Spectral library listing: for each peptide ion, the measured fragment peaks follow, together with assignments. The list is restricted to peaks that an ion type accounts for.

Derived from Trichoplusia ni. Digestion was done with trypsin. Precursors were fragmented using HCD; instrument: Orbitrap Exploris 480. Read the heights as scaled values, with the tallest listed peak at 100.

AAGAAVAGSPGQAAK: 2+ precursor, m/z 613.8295
129.10 (14) [y1-H2O]
143.08 (12) [b2]
155.08 (11) [internal-PG]
171.11 (9) [internal-AV]
200.10 (66) [b3]
243.15 (31) [a4]
271.14 (61) [b4]
283.14 (12) [internal-PGQ]
314.19 (26) [a5]
342.18 (57) [b5]
354.18 (9) [internal-PGQA]
413.25 (10) [a6]
425.22 (8) [internal-PGQAA]
441.25 (13) [b6]
571.32 (56) [y6]
658.35 (18) [y7]
715.38 (66) [y8]
768.41 (7) [y9-H2O]
786.42 (100) [y9]
885.49 (51) [y10]
956.53 (29) [y11]
Confidence in the match: almost certain, 99%

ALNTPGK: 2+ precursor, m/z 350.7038
129.10 (11) [y1-H2O]
147.11 (13) [y1]
155.08 (4) [internal-PG]
157.13 (100) [a2]
185.13 (16) [b2]
186.13 (2) [y2-H2O]
188.10 (5) [internal-NT-CO]
204.14 (15) [y2]
216.10 (4) [internal-NT]
228.14 (2) [internal-LN]
283.18 (6) [y3-H2O]
301.19 (99) [y3]
383.20 (3) [b4-NH3]
384.23 (4) [y4-H2O]
402.24 (15) [y4]
498.27 (14) [y5-H2O]
499.25 (11) [y5-NH3]
516.28 (33) [y5]
611.35 (2) [y6-H2O]
612.34 (3) [y6-NH3]
629.37 (9) [y6]
Confidence in the match: almost certain, 99%